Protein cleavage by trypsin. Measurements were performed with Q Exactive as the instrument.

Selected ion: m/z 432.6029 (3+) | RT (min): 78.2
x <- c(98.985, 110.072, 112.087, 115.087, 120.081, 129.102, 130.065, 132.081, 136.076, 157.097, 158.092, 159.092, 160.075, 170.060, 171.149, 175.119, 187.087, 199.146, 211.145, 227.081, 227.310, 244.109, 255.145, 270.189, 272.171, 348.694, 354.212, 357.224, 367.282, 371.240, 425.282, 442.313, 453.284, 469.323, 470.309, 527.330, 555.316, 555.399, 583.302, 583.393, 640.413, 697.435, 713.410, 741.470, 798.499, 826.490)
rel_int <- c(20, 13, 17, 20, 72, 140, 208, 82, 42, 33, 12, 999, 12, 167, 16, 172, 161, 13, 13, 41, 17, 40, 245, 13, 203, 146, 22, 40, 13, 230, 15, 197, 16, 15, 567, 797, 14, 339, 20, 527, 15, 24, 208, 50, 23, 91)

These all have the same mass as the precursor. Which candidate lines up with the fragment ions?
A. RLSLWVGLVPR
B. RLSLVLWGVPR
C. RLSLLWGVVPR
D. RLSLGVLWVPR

The answer is C, RLSLLWGVVPR.

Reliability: very strong, 99%
Labelled peaks: 112.09 -> imm R-17, 129.10 -> internal GV-28, 157.10 -> internal GV, 158.09 -> y1-17, 159.09 -> imm W, 171.15 -> internal VV-28, 175.12 -> y1, 199.15 -> internal VV, 244.11 -> internal WG, 255.15 -> y2-17, 270.19 -> b2, 272.17 -> y2, 348.69 -> y6-17^2, 354.21 -> y3-17, 357.22 -> b3, 371.24 -> y3, 442.31 -> a4, 453.28 -> b4-17, 470.31 -> b4, 527.33 -> y5, 555.40 -> a5, 583.39 -> b5, 713.41 -> y6, 798.50 -> a7, 826.49 -> b7